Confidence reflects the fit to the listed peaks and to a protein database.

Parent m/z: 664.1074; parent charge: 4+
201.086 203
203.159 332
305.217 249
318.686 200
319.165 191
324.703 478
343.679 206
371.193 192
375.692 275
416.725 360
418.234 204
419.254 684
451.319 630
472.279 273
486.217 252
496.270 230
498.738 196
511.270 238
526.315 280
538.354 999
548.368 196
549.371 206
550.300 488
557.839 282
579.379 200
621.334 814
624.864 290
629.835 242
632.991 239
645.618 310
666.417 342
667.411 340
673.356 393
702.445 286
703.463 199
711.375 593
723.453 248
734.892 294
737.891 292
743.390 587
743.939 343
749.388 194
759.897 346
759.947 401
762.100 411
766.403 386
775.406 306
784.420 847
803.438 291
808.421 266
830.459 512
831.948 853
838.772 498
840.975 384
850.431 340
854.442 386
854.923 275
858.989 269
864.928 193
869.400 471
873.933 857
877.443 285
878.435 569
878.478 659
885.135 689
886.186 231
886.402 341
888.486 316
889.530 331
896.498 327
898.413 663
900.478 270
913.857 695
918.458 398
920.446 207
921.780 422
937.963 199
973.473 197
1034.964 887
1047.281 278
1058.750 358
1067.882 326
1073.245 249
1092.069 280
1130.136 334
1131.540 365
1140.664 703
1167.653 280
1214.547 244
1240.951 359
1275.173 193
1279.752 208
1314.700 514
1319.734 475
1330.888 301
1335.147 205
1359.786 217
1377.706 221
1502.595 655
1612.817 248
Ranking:
#1 (+304.21)-NMAEQIIQEIYSQIQSK(+304.21) with a sodium ion in place of a proton (+21.982 Da) (unlocalised) (strong, 90%)
Taxon: Homo sapiens | Measured neutral mass: 2652.400 Da
Fragment matches:
324.703: y3-H2O++
371.193: EQI internal
419.254: b1
451.319: y1
538.354: y2
550.300: b2
621.334: b3
666.417: y3
711.375: y9++
766.403: y10-H2O++
775.406: y10++
831.948: y11++
878.435: b5
885.135: prec+++
888.486: y12++
889.530: y5-H2O

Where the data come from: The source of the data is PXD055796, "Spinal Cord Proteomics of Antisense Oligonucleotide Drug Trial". organism=Homo sapiens. The sample: run type: fraction series; material: spinal cord tissue; extract: high-pH reversed-phase peptide fraction; fraction: 28. Peptides were produced with trypsin as the protease. The instrument was Orbitrap Astral, and the fragmentation method was HCD.